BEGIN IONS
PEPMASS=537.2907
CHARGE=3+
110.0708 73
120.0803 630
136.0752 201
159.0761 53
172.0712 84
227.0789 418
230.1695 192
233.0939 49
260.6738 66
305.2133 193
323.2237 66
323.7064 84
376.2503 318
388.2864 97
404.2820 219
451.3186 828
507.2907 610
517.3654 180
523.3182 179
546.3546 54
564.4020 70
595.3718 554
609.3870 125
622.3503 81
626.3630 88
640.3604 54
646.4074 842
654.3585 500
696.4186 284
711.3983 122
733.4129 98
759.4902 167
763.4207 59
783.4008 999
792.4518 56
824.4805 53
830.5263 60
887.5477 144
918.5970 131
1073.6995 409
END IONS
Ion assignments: 120.0803 is imm. F | 159.0761 is internal TG | 233.0939 is internal MT | 260.6738 is y2-H2O^2 | 305.2133 is tag ion | 376.2503 is b1 | 451.3186 is y1 | 507.2907 is b2 | 595.3718 is y3 | 626.3630 is a3 | 654.3585 is b3 | 696.4186 is y4 | 783.4008 is b4
Peptide call: (+304.21)-AMFEMTGSK(+304.21) (99%)
Mods: a TMTpro tag on the N-terminus and a TMTpro tag on K9
Formula: C58[13C]14H118N12[15N]4O20S2
Precursor error: +0.1 ppm
Intensity explained: 54%
Bond coverage: 7 of 8
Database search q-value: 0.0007
Order taken from the database: G7-S8

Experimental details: Protein digestion was performed with trypsin. What were the spectra measured on? Orbitrap Exploris 480. Fragments with a clear isotope pattern were recalculated as singly charged ions.